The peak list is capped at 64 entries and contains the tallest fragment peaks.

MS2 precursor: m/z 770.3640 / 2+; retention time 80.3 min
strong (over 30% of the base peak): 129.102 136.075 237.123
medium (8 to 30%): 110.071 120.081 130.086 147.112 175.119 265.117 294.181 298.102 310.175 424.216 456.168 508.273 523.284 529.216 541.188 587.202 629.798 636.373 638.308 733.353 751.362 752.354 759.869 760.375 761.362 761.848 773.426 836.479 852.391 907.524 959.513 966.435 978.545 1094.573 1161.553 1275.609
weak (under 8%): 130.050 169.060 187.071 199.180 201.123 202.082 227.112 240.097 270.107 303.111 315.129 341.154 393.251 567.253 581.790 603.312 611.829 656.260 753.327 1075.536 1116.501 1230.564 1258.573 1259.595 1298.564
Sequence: TYNSDWHLVNYK
Posterior probability: 99%
Mods: none
Theoretical neutral mass: 1538.7154 Da
Precursor mass error: -1.3 ppm
Cleavages seen: 9 of 11
From protein: Dedicator of cytokinesis protein 9 (DOCK9, Q9BZ29)
Protein positions: 116-127
Observed mass: 1538.713 Da
Residues the ladder does not order: T1-Y2, S4-D5
Peak identities:
m/z 110.071: imm. H
m/z 129.102: y1-H2O
m/z 130.086: y1-NH3
m/z 136.075: imm. Y
m/z 147.112: y1
m/z 202.082: internal NS
m/z 237.123: a2
m/z 265.117: b2
m/z 310.175: y2
m/z 424.216: y3
m/z 523.284: y4
m/z 629.798: y10-NH3++
m/z 636.373: y5
m/z 638.308: y10++
m/z 761.362: parent-H2O++
m/z 761.848: parent-NH3++
m/z 773.426: y6
m/z 959.513: y7
m/z 1116.501: b9
m/z 1161.553: y9
m/z 1230.564: b10
m/z 1258.573: y10-NH3
m/z 1275.609: y10
Another precursor seems to contribute: EGEQDAASLKDVFK, 2+, precursor 768.88. Ions: b2 187.071, y2 294.181, y3 393.251, y4 508.273, y7 836.479, y8 907.524

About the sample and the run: Sample source (organism): Homo sapiens. Recorded for this sample: strain: K562; treatment: none (nuclear proteome); extract: nuclear extract, FASP digest; method: label-free, SAX fractionation; fraction: SAX pH 6. Proteolytic enzyme: trypsin. Fragmentation technique: HCD.